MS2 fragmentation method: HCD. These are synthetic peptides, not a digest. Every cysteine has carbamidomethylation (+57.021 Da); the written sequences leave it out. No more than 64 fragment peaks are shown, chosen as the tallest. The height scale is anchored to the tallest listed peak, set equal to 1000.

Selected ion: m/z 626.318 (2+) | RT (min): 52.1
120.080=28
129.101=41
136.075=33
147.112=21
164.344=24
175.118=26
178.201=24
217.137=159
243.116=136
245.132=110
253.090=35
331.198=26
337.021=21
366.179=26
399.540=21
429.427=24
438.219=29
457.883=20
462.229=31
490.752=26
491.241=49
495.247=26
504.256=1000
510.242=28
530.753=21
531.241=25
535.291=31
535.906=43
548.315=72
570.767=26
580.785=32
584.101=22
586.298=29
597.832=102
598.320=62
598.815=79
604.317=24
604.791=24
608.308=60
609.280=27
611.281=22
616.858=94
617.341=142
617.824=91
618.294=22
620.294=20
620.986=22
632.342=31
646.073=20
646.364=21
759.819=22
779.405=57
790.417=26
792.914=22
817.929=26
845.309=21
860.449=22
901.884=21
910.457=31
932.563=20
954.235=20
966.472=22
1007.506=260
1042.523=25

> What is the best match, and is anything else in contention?
1. MLPMFGIMPSK: 99%

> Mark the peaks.
Imm-F: 120.080
y1-18: 129.101
y1: 147.112
a2: 217.137
b2: 245.132
y3: 331.198
y9-18^2: 495.247
y9^2: 504.256
b5: 620.294
y6: 632.342
y7: 779.405
y8: 910.457
y9: 1007.506

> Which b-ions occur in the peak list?
b2 and b5.